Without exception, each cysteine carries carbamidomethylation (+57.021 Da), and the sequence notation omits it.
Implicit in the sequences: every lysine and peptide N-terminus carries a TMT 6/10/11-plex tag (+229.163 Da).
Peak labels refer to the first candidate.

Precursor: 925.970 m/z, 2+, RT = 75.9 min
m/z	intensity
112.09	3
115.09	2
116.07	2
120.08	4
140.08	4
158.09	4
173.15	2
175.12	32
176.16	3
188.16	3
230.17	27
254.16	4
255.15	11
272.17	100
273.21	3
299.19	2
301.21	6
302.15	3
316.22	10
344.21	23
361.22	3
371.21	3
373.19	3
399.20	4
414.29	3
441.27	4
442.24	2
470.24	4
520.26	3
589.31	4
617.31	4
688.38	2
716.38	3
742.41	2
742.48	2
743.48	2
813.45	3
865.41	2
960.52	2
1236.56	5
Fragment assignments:
175.12,y1+ +R
272.17,y2+ +P
344.21,b1+ +N
441.27,b2+ +P
742.41,b5+ +PGF
813.45,b6+ +A
960.52,b7+ +F
158.09,y1-NH3+
254.16,y2-H2O+
255.15,y2-NH3+
316.22,a1+
302.15,PGF internal
373.19,PGFA internal
399.20,PPGF internal
470.24,PPGFA internal
520.26,PGFAF internal
617.31,PPGFAF internal
112.09,imm(R-NH3)
120.08,imm(F)
230.17,whole tag
Top candidate: NPPGFAFVEFEDPR
P(correct): 0.99
PTMs: only the fixed ones
Formula: C84[13C]4H124N19[15N]O24
Monoisotopic mass: 1849.9202 Da
Bond coverage: 7 of 13
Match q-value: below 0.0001
Measured neutral mass: 1849.925 Da

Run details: The analysed material came from Mus musculus. Recorded for this sample: material: skeletal muscle. Enzyme used for proteolysis: trypsin. Instrument | Q Exactive HF.